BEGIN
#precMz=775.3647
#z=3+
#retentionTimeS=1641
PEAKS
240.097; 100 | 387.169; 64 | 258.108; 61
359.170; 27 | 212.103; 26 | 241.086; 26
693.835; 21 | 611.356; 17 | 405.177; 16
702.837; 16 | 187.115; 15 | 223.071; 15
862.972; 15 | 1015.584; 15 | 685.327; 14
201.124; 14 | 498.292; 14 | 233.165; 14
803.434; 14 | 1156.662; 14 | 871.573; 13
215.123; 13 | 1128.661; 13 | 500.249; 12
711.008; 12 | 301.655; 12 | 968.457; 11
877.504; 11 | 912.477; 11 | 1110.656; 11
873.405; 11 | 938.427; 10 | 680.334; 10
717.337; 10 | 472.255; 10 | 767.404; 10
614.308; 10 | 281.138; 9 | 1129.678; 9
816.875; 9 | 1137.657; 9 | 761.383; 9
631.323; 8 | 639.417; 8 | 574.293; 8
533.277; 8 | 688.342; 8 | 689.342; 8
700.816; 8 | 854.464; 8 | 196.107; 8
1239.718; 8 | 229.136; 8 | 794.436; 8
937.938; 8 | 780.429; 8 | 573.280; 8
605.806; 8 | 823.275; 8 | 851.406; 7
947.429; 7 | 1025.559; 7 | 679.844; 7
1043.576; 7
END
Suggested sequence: VGGACRAPSLLGGGSCGNMSVTSSR, tentative
Precursor neutral mass: 2323.072 Da
Annotation: {"y9": 938.427, "b10": 912.477, "b11": 1025.559, "b16++": 693.835, "b21++": 937.938, "b3-H2O": 196.107, "b12-NH3++": 533.277, "b16-NH3++": 685.327}

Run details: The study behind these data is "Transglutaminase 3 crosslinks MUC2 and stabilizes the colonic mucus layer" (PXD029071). The specimen is from Mus musculus. The study asks whether transglutaminase 3 (TGM3) cross-links the MUC2 mucin and stabilizes the colonic mucus layer. Colonic mucus from wild-type and Tgm3 knockout mice was separated by composite agarose-PAGE, and MUC2 bands were excised and analysed by LC-MS/MS to characterise the mucin. Sample details: strain: C57BL/6N; material: colonic mucus, MUC2 gel band; genotype: wild type. Cleaved with trypsin. MS instrument: Q Exactive HF.